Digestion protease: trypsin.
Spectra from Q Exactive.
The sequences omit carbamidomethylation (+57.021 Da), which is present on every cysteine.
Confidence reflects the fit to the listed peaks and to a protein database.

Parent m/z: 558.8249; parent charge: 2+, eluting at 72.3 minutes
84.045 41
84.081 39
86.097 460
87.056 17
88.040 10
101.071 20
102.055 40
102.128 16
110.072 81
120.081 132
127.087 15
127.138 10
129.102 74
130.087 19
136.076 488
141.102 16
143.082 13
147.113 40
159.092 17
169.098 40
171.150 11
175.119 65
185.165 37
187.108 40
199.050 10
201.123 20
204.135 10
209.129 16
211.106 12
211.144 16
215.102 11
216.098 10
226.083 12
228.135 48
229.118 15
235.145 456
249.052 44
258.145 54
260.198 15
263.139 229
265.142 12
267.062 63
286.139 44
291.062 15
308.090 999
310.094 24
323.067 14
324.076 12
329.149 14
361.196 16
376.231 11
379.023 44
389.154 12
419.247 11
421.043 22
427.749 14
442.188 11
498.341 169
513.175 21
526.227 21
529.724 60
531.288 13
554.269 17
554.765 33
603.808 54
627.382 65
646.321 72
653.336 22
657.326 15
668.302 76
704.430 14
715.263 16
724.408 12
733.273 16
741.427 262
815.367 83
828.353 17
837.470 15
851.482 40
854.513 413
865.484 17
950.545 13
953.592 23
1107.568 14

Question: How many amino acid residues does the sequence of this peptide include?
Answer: It has 9 residues.

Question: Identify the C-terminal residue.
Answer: It is arginine (R).

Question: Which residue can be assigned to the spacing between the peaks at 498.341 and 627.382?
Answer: Taking the difference yields 129.041, in agreement with glutamate (E), residue mass 129.043.

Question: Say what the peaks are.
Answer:
- 175.119: y(1) +R
- 498.341: y(4) +PLI
- 627.382: y(5) +E
- 741.427: y(6) +N
- 854.513: y(7) +I
- 263.139: b(2) +YV
- 724.408: y(6)-NH3
- 419.247: y(7)-NH3^2+
- 235.145: a(2)
- 211.144: internal-PL
- 228.135: internal-IN
- 84.045: Imm-E-H2O
- 86.097: Imm-L/I
- 87.056: Imm-N
- 102.055: Imm-E
- 136.076: Imm-Y

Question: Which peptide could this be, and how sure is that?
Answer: YVINEPLIR
Probability correct: 99%
Alternative assignments: none in contention

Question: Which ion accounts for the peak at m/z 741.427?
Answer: The signal at m/z 741.427 is annotated y(6): the last 6 residues (NEPLIR), charge 1+.

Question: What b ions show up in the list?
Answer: b2.

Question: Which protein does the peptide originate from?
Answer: Putative blood meal-induced serine protease inhibitor (A0A4D5RJ50, Ixodes scapularis), residues 297 to 305 (shared; other genes: 1).

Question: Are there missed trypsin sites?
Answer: No missed sites.